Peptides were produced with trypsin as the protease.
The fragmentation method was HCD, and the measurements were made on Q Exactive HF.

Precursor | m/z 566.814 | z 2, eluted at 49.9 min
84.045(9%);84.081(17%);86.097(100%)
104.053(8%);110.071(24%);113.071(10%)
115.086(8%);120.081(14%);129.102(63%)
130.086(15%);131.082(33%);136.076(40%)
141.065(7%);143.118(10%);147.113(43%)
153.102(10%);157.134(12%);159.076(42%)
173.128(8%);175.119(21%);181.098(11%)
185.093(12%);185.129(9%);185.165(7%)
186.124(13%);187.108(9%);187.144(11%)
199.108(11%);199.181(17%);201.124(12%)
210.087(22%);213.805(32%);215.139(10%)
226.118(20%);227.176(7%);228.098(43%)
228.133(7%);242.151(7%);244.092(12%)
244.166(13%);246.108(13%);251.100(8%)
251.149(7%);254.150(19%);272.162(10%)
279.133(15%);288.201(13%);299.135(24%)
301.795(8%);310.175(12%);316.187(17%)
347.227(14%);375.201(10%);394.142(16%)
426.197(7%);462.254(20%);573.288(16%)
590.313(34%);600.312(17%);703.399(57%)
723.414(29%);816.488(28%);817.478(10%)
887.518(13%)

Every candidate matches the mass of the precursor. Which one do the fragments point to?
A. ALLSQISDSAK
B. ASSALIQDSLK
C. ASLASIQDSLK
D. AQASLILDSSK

ASSALIQDSLK, choice B. Matched b and y ions per candidate: 2 for A, 9 for B, 7 for C and 1 for D.

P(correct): 0.99
Assignments: 147.113 y(1) | 347.227 y(3) | 462.254 y(4) | 590.313 y(5) | 703.399 y(6) | 816.488 y(7) | 887.518 y(8) | 159.076 b(2) | 246.108 b(3) | 129.102 y(1)-H2O | 130.086 y(1)-NH3 | 573.288 y(5)-NH3 | 141.065 b(2)-H2O | 228.098 b(3)-H2O | 299.135 b(4)-H2O | 131.082 a(2) | 157.134 internal-AL-CO | 173.128 internal-SL-CO | 185.129 internal-AL | 199.181 internal-LI-CO | 201.124 internal-SL | 227.176 internal-LI | 242.151 internal-IQ | 244.092 internal-QD | 254.150 internal-SAL-H2O | 272.162 internal-SAL | 84.045 Q-NH3 immonium | 84.081 K-NH3 immonium | 86.097 L/I immonium